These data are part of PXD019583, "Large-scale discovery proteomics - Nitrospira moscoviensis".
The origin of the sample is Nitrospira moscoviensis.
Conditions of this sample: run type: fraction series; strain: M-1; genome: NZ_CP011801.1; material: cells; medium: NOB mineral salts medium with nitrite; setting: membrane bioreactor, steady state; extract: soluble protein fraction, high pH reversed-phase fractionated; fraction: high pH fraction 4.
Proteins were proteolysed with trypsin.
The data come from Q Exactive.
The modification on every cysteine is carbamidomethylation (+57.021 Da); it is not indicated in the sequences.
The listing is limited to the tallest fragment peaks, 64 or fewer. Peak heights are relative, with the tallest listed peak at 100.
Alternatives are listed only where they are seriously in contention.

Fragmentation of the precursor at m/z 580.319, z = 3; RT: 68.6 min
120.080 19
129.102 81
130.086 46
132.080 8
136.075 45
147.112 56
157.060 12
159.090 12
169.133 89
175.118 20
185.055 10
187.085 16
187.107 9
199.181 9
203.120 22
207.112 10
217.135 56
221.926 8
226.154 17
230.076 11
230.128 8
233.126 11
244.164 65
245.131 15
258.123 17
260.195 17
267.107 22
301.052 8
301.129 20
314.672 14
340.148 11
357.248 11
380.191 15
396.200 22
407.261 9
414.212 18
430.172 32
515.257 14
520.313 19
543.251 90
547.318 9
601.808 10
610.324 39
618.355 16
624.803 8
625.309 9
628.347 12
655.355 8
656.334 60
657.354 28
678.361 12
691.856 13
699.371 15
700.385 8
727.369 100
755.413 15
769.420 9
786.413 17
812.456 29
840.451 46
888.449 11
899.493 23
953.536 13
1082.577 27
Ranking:
#1 ERQEIAIIEHYLPK - 98%
Modified residues: none
Monoisotopic mass: 1737.9414 Da
Matched intensity: 63%
Protein: GatB/YqeY domain-containing protein (NITMOv2_1125, A0A0K2G9A9)
Position in protein: 79-92
Taxon: Nitrospira moscoviensis
Precursor neutral mass: 1737.935 Da
Assignments:
147.11: y1
244.16: y2
357.25: y3
520.31: y4
786.41: y6
899.49: y7
414.21: b3
543.25: b4
656.33: b5
727.37: b6
840.45: b7
953.54: b8
1082.58: b9
610.32: b10²⁺
691.86: b11²⁺
129.10: y1-H2O
130.09: y1-NH3
226.15: y2-H2O
396.20: b3-H2O
601.81: b10-NH3²⁺
515.26: a4
699.37: a6
812.46: a7
267.11: int. EH
301.13: int. HY
380.19: int. IEH
430.17: int. EHY
136.08: imm. Y